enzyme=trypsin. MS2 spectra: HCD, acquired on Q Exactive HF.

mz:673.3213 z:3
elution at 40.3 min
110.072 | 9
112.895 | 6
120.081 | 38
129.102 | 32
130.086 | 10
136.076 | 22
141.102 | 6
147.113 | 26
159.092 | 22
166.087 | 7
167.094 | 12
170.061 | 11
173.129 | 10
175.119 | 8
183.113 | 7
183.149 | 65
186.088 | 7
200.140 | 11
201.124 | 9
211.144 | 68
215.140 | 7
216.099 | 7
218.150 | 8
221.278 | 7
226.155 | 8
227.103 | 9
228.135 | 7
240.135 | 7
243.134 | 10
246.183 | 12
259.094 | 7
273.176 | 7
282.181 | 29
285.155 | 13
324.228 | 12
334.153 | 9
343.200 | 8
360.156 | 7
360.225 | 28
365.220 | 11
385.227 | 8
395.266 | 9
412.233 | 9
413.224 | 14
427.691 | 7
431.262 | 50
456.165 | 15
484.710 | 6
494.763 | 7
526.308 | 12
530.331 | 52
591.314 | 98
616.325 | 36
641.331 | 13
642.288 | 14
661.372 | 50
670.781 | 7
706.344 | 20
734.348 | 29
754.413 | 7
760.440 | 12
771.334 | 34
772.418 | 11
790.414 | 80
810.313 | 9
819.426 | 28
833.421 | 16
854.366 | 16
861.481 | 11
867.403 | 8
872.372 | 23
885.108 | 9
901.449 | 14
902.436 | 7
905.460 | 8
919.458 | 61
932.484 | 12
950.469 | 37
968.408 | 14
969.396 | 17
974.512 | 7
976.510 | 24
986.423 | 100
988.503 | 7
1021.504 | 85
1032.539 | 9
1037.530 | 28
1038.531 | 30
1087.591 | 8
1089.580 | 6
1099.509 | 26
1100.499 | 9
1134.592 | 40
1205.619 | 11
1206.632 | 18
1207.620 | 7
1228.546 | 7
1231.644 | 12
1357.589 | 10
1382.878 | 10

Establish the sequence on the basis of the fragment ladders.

The neutral mass is 2016.942 Da for the 3+ precursor at m/z 673.3213.

In the y series, reading runs from the C-terminus and begins at water plus a proton (19.018):
y1 147.113: +128.095 = K
y2 246.183: +99.070 = V
y3 360.225: +114.042 = N
y4 431.262: +71.037 = A
y5 530.331: +99.069 = V
y6 661.372: +131.041 = M
y7 790.414: +129.042 = E
y8 919.458: +129.044 = E
y9 1032.539: +113.081 = L/I
Difference between MH+ and the last y ion: 985.41 = an unread stretch

b series read N-terminus first; origin at a proton (1.007):
b2 226.155: +225.148 = a gap that could be K + P
b3 412.233: +186.078 = W
b5 642.288: +230.055 = a gap consistent with D + D
b6 771.334: +129.046 = E
b7 872.372: +101.038 = T
b8 986.423: +114.051 = N
b9 1099.509: +113.086 = L/I
b10 1228.546: +129.037 = E
b11 1357.589: +129.043 = E

Partial sequence: (225.148 Da)W(230.055 Da)ETNLEEMVANVK. I and L are not distinguished.

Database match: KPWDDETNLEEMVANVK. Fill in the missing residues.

KP accounts for the 225.148 gap (calc. 225.148).
DD accounts for the 230.055 gap (calc. 230.054).
The whole peptide comes to 2016.946 Da, against 2016.942 measured.

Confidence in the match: very strong
Explained peaks: 129.102 y1-H2O | 130.086 y1-NH3 | 147.113 y1 | 159.092 Imm-W | 226.155 b2 | 246.183 y2 | 285.155 VAN internal | 343.200 y3-NH3 | 360.225 y3 | 412.233 b3 | 427.691 b7-H2O^2+ | 431.262 y4 | 484.710 b8-H2O^2+ | 530.331 y5 | 642.288 b5 | 661.372 y6 | 670.781 b11-NH3^2+ | 771.334 b6 | 790.414 y7 | 854.366 b7-H2O | 872.372 b7 | 901.449 y8-H2O | 902.436 y8-NH3 | 919.458 y8 | 968.408 b8-H2O | 969.396 b8-NH3 | 986.423 b8 | 1032.539 y9 | 1099.509 b9 | 1228.546 b10 | 1357.589 b11